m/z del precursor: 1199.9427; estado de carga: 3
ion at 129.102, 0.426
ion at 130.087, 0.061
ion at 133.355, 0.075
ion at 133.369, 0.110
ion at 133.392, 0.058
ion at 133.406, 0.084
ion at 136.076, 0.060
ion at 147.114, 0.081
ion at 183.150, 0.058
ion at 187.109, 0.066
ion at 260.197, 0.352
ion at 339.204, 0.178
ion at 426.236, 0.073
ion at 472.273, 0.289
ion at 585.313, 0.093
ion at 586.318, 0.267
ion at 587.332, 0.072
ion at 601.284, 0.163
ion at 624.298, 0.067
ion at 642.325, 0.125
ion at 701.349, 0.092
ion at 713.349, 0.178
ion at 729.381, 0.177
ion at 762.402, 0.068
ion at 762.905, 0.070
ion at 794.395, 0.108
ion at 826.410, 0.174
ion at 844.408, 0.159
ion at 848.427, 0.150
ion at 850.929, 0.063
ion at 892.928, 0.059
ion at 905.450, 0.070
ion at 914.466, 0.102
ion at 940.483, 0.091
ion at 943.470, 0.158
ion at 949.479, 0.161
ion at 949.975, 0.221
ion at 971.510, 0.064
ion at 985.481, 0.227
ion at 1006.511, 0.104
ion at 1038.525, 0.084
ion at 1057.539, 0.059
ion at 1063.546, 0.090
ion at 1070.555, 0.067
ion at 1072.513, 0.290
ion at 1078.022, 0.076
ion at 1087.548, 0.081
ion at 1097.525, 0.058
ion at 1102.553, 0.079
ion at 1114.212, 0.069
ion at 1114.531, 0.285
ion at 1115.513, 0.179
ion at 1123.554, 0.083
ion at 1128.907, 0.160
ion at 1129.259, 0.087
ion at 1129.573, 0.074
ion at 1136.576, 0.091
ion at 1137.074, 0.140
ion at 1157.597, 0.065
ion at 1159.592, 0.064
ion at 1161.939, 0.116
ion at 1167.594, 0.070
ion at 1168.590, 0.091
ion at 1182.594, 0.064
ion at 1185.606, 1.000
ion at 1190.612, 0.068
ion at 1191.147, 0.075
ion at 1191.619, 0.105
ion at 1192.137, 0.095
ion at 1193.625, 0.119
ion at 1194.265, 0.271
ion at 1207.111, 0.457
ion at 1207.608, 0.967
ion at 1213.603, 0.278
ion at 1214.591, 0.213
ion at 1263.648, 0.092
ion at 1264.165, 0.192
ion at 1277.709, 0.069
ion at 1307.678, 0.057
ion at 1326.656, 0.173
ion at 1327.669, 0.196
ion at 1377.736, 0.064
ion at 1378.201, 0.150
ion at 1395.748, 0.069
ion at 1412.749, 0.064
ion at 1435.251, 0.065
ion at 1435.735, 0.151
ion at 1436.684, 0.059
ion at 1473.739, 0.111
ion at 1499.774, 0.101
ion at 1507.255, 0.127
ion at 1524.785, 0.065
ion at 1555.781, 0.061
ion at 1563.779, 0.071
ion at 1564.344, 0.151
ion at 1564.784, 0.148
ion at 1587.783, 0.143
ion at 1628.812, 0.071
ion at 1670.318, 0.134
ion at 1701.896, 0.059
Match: DVKEEKDVEIPIQSSEAINFIVEHFDNPDLK
Probability correct: 0.99
Runners-up: nothing close
Modified residues: none
Elemental formula: C160H249N39O55
Precursor error: +4.9 ppm
Backbone bonds with an ion: 21 of 30
Protein: DUF366 family protein (MMP1494, Q6LX58)
Residues: 64-94
Species: Methanococcus maripaludis
Order not fixed by the main ion series: D1-E5, P11-I12, S14-A17, P28-D29
Marked peaks: 129.102: y1-H2O+, 130.087: y1-NH3+, 147.114: y1+, 187.109: a2+, 260.197: y2+, 339.204: int(PIQ), 426.236: int(PIQS), 472.273: y4+, 586.318: y5+, 601.284: b5+, 701.349: y6+, 729.381: b6+, 762.402: b13++, 762.905: b13++ 13C, 794.395: y13++, 826.410: b7-H2O+, 844.408: b7+, 848.427: y7+, 850.929: y14++, 905.450: b16-NH3++, 940.483: b17-H2O++, 943.470: b8+, 949.479: b17++, 949.975: b17++ 13C, 985.481: y8+, 1072.513: b9+, 1114.531: y9+, 1136.576: b20++, 1137.074: b20++ 13C, 1167.594: b10-H2O+, 1168.590: b10-NH3+, 1185.606: b10+, 1194.265: precursor-NH3+++, 1207.111: y21++, 1207.608: y21++ 13C, 1213.603: y10+, 1263.648: y22++, 1326.656: y11+, 1327.669: y11+ 13C, 1377.736: b12-H2O+, 1395.748: b12+, 1473.739: y12+, 1563.779: b27++, 1587.783: y13+

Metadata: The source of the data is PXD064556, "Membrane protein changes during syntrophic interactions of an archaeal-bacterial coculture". The study's record names Nitratidesulfovibrio vulgaris str. Hildenborough and Methanococcus maripaludis S2. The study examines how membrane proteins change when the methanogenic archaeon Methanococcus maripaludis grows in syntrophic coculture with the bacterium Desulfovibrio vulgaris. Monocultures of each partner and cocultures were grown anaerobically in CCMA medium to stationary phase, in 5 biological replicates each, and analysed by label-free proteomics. Conditions of this sample: treatment: monoculture; material: whole cells; medium: CCMA medium, anaerobic, 37 °C; time: stationary phase. Protein digestion was performed with trypsin. The spectra come from Orbitrap Exploris 480, and fragmentation was by HCD.